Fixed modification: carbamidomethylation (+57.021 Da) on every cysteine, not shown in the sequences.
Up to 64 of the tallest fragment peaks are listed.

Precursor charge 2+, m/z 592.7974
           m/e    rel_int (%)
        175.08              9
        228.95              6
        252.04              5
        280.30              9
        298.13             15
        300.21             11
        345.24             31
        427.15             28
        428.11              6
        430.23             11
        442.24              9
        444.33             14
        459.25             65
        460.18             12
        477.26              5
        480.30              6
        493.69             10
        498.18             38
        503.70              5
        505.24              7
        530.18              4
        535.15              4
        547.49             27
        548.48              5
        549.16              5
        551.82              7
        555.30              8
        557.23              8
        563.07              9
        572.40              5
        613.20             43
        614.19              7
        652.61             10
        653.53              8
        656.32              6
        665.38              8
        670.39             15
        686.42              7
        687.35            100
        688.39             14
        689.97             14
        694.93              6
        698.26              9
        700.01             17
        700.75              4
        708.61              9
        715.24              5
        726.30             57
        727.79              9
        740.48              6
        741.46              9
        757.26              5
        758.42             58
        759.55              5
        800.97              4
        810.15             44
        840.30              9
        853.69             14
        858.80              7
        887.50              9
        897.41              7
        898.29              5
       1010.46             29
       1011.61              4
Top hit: Y(ph)SIKNGPGIR
Est. probability: 0.95
Modified residues: phosphorylation on Y1 | Bonds covered: 7 of 9 | Measured neutral mass: 1183.580 Da
Assigned peaks: y1 175.08; y3 345.24; y4 442.24; b4-NH3 555.30; b4 572.40; y6 613.20; y6 M+1 614.19; b5 686.42; b6-NH3 726.30; y7 741.46; b7 840.30; b8 897.41; b8 M+1 898.29; b9 1010.46; b9 M+1 1011.61

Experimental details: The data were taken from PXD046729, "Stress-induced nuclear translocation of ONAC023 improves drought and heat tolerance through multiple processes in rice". Origin (species): Oryza sativa. Experimental condition: strain: Zhonghua 11 (japonica); material: seedlings; extract: anti-FLAG immunoprecipitation, in-gel trypsin digest. Recorded on LTQ Orbitrap Velos. Fragment m/z values are accurate only to about 0.5.